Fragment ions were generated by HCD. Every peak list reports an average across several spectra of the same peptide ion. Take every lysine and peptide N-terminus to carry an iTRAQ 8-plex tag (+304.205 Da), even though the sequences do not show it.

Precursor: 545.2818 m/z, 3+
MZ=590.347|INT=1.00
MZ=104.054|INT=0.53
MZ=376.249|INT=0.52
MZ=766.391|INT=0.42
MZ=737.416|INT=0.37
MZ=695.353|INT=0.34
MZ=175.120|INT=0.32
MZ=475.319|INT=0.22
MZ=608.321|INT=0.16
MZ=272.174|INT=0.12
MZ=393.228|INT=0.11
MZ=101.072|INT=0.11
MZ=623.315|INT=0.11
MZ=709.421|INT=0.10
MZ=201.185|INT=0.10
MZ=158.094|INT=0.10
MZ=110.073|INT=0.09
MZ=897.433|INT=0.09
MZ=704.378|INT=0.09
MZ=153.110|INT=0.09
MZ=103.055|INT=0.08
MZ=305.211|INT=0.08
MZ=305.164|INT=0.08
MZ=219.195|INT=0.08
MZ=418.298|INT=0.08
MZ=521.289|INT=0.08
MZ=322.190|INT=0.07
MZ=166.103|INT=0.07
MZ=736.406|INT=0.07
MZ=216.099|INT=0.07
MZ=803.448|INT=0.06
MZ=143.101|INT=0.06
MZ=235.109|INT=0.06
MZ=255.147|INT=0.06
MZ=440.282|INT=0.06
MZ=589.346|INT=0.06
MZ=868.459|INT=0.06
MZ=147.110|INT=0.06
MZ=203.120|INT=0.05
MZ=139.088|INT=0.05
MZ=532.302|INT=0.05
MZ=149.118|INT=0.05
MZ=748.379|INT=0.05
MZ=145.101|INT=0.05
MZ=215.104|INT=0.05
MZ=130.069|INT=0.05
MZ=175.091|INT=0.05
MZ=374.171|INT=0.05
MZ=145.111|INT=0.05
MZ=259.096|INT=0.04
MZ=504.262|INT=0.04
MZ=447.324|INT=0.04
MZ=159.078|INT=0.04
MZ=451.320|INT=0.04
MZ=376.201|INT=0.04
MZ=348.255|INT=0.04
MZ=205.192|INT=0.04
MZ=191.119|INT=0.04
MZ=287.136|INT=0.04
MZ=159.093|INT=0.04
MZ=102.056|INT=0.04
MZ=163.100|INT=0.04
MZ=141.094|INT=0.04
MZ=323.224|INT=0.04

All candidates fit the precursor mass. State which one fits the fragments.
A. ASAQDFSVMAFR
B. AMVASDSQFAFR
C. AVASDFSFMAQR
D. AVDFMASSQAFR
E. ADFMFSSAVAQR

Answer: D

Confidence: firm, 99%
Identified fragments:
m/z 175.120: y1
m/z 322.190: y2
m/z 393.228: y3
m/z 521.289: y4
m/z 608.321: y5
m/z 695.353: y6
m/z 766.391: y7
m/z 897.433: y8
m/z 376.249: b1
m/z 475.319: b2
m/z 590.347: b3
m/z 737.416: b4
m/z 868.459: b5
m/z 158.094: y1-NH3
m/z 305.164: y2-NH3
m/z 376.201: y3-NH3
m/z 504.262: y4-NH3
m/z 748.379: y7-H2O
m/z 348.255: a1
m/z 447.324: a2
m/z 709.421: a4
m/z 159.078: internal AS
m/z 215.104: internal VD
m/z 216.099: internal SQ
m/z 287.136: internal SQA
m/z 374.171: internal ASSQ
m/z 101.072: immonium Q
m/z 104.054: immonium M
m/z 305.211: whole tag